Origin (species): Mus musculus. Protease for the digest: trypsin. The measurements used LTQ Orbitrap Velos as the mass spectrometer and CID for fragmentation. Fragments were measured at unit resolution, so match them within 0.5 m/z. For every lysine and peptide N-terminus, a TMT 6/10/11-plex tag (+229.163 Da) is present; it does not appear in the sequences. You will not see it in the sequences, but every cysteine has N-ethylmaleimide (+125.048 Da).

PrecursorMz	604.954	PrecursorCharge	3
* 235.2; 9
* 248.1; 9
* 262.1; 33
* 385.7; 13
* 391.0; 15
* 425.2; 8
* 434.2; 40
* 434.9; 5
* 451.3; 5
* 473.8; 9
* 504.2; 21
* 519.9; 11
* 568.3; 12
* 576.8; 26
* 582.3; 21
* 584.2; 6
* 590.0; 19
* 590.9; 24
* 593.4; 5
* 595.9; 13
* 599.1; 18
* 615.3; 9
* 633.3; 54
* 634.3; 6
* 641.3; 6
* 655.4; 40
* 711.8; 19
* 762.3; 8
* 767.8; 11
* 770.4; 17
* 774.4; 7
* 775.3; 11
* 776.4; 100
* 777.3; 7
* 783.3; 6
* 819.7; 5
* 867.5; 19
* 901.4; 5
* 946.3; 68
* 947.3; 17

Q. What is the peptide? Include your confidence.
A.
1) CTSEGNPHELESR | confident, 99%

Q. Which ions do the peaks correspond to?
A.
262.1 → y2 +SR
504.2 → y4 +LE
633.3 → y5 +E
770.4 → y6 +H
385.7 → y6^2+
867.5 → y7 +P
434.2 → y7^2+
519.9 → y9^2+ +GN
584.2 → y10^2+ +E
775.3 → b4
946.3 → b6 +GN
473.8 → b6^2+
590.9 → b8^2+ +PH
655.4 → b9^2+ +E
711.8 → b10^2+ +L
776.4 → b11^2+ +E
819.7 → b12^2+ +S
615.3 → y5-H2O
425.2 → y7-H2O^2+
767.8 → b11-NH3^2+ or b11-H2O^2+
599.1 → prec-H2O^3+
634.3 → y5 isotope
947.3 → b6 isotope

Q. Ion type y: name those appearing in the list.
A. y2, y4, y5, y6, y7, y9 and y10.

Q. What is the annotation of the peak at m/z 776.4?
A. What appears at m/z 776.4 is b11^2+, namely the first 11 residues (CTSEGNPHELE), charge 2+.

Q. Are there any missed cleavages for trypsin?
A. The peptide contains none.

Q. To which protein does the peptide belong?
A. Striatin-4 (Strn4, P58404), residues 337 to 349.